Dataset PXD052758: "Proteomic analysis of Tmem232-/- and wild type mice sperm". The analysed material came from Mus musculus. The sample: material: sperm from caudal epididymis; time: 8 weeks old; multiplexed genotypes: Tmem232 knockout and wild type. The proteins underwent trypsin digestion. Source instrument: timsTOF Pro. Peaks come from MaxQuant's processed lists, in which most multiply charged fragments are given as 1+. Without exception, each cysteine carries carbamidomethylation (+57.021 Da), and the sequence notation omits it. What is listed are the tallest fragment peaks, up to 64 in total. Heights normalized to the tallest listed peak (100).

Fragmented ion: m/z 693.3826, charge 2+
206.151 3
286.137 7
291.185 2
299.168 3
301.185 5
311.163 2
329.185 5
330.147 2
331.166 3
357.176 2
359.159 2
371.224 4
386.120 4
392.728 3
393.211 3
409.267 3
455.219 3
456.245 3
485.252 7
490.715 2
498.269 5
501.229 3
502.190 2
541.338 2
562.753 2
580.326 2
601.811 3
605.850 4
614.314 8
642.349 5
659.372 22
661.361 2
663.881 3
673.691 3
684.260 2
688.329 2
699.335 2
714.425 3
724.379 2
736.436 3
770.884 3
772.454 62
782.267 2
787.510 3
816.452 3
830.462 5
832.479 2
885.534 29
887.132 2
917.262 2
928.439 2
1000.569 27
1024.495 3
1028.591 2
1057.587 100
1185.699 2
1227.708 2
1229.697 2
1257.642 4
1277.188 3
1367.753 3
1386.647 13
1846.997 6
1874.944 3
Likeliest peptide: SAGIGDILEEIIR
Estimated confidence: 99%
Modifications: none
Formula: C60H104N16O21
Monoisotopic mass: 1384.7562 Da
Matched intensity: 64%
Cleavages seen: 6 of 12
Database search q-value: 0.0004
Protein's organism: Mus musculus
Neutral mass: 1384.751 Da
Peptide ends: one end was not made by the enzyme
Assignments:
ion	m/z
y(9)	1057.587
y(6)	772.454
y(7)	885.534
y(8)	1000.569
y(5)	659.372
b(7)	614.314
internal IGD	286.137
a(4)	301.185
b(4)	329.185
y(5)-NH3	642.349
internal AGIG	299.168
b(6)	501.229
y(11)	1227.708